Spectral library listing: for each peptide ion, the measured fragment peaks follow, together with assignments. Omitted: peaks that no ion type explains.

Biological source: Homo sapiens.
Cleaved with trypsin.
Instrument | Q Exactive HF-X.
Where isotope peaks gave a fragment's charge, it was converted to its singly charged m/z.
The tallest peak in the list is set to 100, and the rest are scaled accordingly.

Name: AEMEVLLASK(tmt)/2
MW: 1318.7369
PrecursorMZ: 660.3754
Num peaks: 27
102.055 14 imm. E
104.053 20 imm. M
173.092 17 a2
185.128 5 LA internal
201.087 60 b2
201.123 6 EV-CO internal
213.160 8 VL internal
229.118 11 EV internal
230.170 84 whole tag
233.095 13 EM-CO internal
243.080 9 EM-H2O internal
261.090 60 EM internal
332.127 24 b3
342.202 6 EVL internal
360.159 25 MEV internal
372.122 9 EME-H2O internal
376.276 46 y1
390.133 9 EME internal
433.175 6 a4
461.170 23 b4
463.308 76 y2
534.345 100 y3
560.239 6 b5
647.430 66 y4
760.514 47 y5
859.582 11 y6
944.468 8 b9
P(correct): 99%

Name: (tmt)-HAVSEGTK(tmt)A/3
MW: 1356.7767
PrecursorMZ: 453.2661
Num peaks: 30
102.055 11 imm. E
110.071 14 imm. H
159.076 4 GT internal
184.118 11 b1²⁺
189.087 11 SE-CO internal
199.072 4 SE-H2O internal
217.082 10 SE internal
219.637 31 b2²⁺
230.170 57 whole tag
274.104 6 SEG internal
274.684 4 y3²⁺
339.234 8 a1
367.229 63 b1
410.271 10 a2
438.267 100 b2
447.313 62 y2
509.340 46 a3
516.335 5 GTK(tmt) internal
531.334 6 y3-NH3
537.335 34 b3
548.361 18 y3
587.372 30 y4-H2O
605.383 37 y4
606.356 31 b4-H2O
624.367 22 b4
716.415 7 y5-H2O
753.411 5 b5
803.448 6 y6-H2O
810.433 4 b6
821.458 8 y6
P(correct): 99%

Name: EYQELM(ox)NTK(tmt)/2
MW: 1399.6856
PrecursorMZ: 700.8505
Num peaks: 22
101.071 69 imm. Q
136.076 30 imm. Y
230.170 85 whole tag
265.118 65 a2
275.103 47 b2-H2O
371.190 15 QEL internal
376.276 67 y1
403.161 75 b3-H2O
421.171 23 b3
459.313 10 y2-H2O
477.324 54 y2
532.204 24 b4-H2O
550.214 11 b4
573.358 44 y3-H2O
574.340 23 y3-NH3
591.367 96 y3
674.405 100 y4-CH4SO
738.403 37 y4
787.489 58 y5-CH4SO
851.487 19 y5
916.531 34 y6-CH4SO
1090.580 10 y7-H2O
P(correct): 95%

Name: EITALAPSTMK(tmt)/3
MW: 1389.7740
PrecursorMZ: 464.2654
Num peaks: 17
102.055 9 a1
104.053 5 imm. M
215.139 23 a2
225.123 5 b2-H2O
230.170 42 whole tag
243.134 4 b2
286.176 11 ITA internal
326.171 9 b3-H2O
376.276 100 y1
397.209 10 b4-H2O
415.219 4 b4
507.317 22 y2
590.355 4 y3-H2O
608.365 10 y3
631.372 6 y10²⁺
695.397 12 y4
792.449 9 y5
P(correct): 99%